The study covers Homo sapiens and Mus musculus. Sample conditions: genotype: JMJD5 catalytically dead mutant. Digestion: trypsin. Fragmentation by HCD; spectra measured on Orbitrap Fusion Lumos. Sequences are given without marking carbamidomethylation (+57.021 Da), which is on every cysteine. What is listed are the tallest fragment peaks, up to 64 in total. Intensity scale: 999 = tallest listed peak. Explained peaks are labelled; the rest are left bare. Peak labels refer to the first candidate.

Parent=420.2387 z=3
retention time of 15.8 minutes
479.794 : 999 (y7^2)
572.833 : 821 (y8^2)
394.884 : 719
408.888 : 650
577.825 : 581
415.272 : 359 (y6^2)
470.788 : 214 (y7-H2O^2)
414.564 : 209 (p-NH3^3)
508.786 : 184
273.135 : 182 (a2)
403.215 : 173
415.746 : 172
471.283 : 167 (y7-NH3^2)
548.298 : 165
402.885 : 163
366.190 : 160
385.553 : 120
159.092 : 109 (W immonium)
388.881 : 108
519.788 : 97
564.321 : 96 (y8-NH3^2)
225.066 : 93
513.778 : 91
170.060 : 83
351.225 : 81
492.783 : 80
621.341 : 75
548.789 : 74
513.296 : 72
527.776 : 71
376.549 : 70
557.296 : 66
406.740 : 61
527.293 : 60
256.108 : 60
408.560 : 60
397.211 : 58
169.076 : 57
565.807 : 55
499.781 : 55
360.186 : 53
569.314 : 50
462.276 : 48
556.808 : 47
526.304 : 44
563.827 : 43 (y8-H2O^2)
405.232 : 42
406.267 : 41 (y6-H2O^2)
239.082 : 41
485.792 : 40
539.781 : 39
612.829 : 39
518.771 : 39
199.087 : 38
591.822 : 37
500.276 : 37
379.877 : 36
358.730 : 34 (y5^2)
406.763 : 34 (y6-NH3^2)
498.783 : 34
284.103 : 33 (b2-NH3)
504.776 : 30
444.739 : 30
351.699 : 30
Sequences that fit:
1. NWEIRERKK: firm, 99%
Molecular formula: C55H91N19O15
Precursor mass error: +0.1 ppm
Intensity explained: 38%
Cleavages seen: 4 of 8
Observed mass: 1257.694 Da